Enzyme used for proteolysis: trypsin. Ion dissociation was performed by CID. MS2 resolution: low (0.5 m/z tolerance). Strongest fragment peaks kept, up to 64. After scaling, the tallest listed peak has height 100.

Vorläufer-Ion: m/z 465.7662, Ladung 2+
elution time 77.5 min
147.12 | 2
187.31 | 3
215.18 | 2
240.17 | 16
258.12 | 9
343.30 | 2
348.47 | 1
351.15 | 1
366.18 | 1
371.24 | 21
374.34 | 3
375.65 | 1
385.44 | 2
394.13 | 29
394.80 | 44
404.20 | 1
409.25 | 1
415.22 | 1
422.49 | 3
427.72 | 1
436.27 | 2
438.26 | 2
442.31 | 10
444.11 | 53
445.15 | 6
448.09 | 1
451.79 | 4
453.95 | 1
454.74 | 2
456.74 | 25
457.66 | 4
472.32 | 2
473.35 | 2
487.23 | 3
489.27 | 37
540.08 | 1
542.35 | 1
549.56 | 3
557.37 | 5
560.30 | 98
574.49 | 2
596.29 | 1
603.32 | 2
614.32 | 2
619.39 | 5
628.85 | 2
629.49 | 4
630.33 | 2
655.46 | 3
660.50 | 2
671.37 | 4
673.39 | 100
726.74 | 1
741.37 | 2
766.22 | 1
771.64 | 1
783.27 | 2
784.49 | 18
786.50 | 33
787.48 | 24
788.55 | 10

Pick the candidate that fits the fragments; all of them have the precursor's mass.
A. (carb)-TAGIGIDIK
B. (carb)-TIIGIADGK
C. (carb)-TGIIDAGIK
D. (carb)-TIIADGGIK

Which one? D, (carb)-TIIADGGIK. Count the b and y ions that match: 6 for A, 8 for B, 6 for C and 15 for D.

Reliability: very likely
Matched peaks: y4 374.34, y5 489.27, y6 560.30, y7 673.39, y8 786.50, y8^2+ 394.13, b2 258.12, b3 371.24, b4 442.31, b5 557.37, b6 614.32, b7 671.37, b8 784.49, y7-H2O 655.46, b2-H2O 240.17, parent-H2O^2+ 456.74